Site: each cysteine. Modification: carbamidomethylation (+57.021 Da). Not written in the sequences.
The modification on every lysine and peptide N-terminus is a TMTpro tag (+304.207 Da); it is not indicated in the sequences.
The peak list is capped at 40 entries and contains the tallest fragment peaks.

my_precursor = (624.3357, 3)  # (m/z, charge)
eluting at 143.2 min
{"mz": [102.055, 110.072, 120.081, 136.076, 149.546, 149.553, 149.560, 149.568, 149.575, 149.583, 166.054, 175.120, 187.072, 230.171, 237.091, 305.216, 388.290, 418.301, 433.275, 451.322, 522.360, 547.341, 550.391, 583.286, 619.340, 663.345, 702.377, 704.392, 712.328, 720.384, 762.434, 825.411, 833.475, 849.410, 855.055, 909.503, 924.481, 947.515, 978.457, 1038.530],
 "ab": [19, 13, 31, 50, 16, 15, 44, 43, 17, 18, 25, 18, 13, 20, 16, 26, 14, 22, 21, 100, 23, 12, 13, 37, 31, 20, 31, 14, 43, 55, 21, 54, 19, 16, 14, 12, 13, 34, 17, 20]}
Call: QGETLNVLETGYSR (confident, 99%)
Modified residues: only the fixed ones
Chemical formula: C74[13C]7H132N20[15N]2O28
Measured neutral mass: 1869.985 Da
Order taken from the database: G2-E3, T10-S13
Marked peaks:
ion	m/z
b4	720.38
y7	825.41
immonium Y	136.08
y6	712.33
y5	583.29
b6	947.52
b3	619.34
b4-H2O	702.38
tag ion	305.22
b1	433.28
y9	1038.53
immonium E	102.06
b5	833.48
y1	175.12
int GE	187.07
y8	924.48

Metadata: Sample species: Mus musculus. Enzymatic digestion was performed using trypsin. Run on Orbitrap Fusion, fragmented with HCD.